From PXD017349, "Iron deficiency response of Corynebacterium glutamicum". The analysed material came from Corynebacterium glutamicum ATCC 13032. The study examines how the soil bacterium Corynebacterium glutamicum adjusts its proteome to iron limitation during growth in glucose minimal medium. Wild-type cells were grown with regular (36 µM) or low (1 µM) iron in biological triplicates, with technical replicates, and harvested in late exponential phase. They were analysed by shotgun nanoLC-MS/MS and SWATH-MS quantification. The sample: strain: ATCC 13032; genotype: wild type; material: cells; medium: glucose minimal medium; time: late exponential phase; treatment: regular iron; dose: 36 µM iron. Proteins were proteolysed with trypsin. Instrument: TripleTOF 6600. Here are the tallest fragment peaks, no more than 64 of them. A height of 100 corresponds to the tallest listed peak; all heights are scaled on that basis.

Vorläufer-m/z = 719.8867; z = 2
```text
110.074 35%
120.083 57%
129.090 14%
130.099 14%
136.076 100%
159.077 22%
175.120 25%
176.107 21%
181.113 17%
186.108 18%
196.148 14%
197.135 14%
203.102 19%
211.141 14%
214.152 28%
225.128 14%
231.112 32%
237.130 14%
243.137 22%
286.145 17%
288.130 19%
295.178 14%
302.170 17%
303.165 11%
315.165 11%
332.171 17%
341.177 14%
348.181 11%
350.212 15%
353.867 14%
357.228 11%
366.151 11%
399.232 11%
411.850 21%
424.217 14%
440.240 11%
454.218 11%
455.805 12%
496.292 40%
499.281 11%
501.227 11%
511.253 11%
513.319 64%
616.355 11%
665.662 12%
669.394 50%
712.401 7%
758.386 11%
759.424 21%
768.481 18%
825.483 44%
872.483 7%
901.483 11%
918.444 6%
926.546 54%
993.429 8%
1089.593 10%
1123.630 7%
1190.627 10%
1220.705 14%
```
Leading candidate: FTTYTGVGVPLQR
Certainty: confident, 99%
Precursor mass error: -1.9 ppm; Share of listed intensity explained: 47%; Bond coverage: 7 of 12; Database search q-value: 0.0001; Protein: 3-isopropylmalate dehydratase small subunit (leuD, Q8NQV7); Location: 4-16; Organism: Corynebacterium glutamicum; Observed mass: 1437.759 Da; Order taken from the database: F1-T3, G8-V9, P10-Q12
Fragment ions: Imm-F (120.083) | Imm-Y (136.076) | int TG (159.077) | y1 (175.120) | int TT (203.102) | b2-18 (231.112) | int TGVG (315.165) | y3-17 (399.232) | y4-17 (496.292) | y4 (513.319) | y6 (669.394) | y7 (768.481) | y8 (825.483) | y9 (926.546) | y10 (1089.593)